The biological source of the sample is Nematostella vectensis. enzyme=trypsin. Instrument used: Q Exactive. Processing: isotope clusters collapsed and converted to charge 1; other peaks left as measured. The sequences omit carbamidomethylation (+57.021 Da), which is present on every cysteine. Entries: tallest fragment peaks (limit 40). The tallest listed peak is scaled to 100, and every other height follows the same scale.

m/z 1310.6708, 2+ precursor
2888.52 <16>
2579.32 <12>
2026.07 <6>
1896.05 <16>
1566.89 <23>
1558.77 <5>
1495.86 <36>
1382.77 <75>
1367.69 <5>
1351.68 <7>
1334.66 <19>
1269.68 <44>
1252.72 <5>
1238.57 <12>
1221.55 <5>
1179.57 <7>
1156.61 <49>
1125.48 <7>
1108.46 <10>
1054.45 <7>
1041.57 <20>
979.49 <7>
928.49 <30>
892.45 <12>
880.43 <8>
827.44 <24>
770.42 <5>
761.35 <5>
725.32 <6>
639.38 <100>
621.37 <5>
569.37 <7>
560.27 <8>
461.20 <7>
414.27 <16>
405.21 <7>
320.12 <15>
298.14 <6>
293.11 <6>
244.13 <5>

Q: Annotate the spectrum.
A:
414.27 y4
639.38 y6 +PQ
770.42 y7 +M
827.44 y8 +G
928.49 y9 +T
1041.57 y10 +I
1156.61 y11 +D
1269.68 y12 +L
1382.77 y13 +L
1495.86 y14 +I
1566.89 y15 +A
1896.05 y18 +SNQ
320.12 b3 +FGD
725.32 b6 +IYE
1054.45 b9 +SNQ
1125.48 b10 +A
1238.57 b11 +I
1108.46 b10-NH3
1221.55 b11-NH3
293.11 int YE

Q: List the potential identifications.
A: FGDIYESNQAILLDITGMPQGPLK
Confidence: 99%

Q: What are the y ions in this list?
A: y4, y6, y7, y8, y9, y10, y11, y12, y13, y14, y15 and y18.

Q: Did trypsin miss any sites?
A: No missed sites.

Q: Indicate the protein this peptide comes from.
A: Uncharacterized protein (NEMVEDRAFT_v1g240898, A7RV51), residues 308 to 331.